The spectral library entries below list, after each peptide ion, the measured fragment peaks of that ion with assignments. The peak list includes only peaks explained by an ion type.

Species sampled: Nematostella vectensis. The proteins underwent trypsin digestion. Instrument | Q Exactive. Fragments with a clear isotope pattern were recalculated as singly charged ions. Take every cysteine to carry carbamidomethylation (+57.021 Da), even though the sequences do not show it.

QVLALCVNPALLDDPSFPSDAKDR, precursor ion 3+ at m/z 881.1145
1119.54 (100) [y10]
788.39 (34) [y7]
872.43 (23) [y16++]
1857.89 (20) [y17]
200.14 (20) [a2]
395.23 (20) [b4-NH3]
1349.59 (19) [y12]
2230.08 (19) [y20]
2116.99 (18) [y19]
228.13 (18) [b2]
1743.86 (16) [y16]
324.19 (16) [b3-NH3]
489.28 (13) [y4]
1234.57 (13) [y11]
1462.67 (11) [y13]
625.32 (10) [int PALLDD]
1151.06 (8) [y21++]
875.44 (7) [prec-NH3+++]
282.18 (7) [int PAL]
935.46 (6) [y8]
341.22 (5) [b3]
323.21 (4) [b3-H2O]
1048.56 (4) [b10-H2O]
374.15 (4) [int CVN]
508.31 (4) [b5-NH3]
213.16 (4) [int VL]
210.12 (4) [b2-H2O]
1646.80 (3) [y15]
185.09 (3) [int PS]
185.17 (3) [int VL-CO]
863.43 (3) [y16-H2O++]
274.12 (3) [int LC]
Assignment confidence: 0.99

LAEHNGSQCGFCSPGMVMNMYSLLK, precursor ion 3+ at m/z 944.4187
1383.68 (100) [y12]
999.50 (33) [y8]
1201.51 (28) [b11]
1098.57 (26) [y9]
1054.44 (23) [b10]
1286.63 (21) [y11]
1470.72 (21) [y13]
868.46 (15) [y7]
1448.56 (14) [b13]
1173.51 (13) [a11]
837.38 (13) [b8]
286.12 (8) [int PGM]
997.41 (8) [b9]
1430.55 (8) [b13-H2O]
460.31 (8) [y4]
623.38 (7) [y5]
754.42 (6) [y6]
819.37 (5) [b8-H2O]
365.13 (5) [int CGF]
260.20 (5) [y2]
709.33 (4) [b7]
1229.62 (4) [y10]
565.27 (4) [b5]
385.19 (4) [int PGMV]
1630.75 (4) [y14]
1361.53 (4) [b12]
1183.49 (3) [b11-H2O]
242.11 (3) [int SPG]
622.30 (3) [b6]
735.86 (2) [y13++]
373.28 (2) [y3]
218.06 (2) [int CG]
451.23 (2) [b4]
1037.42 (2) [b10-NH3]
Assignment confidence: 0.99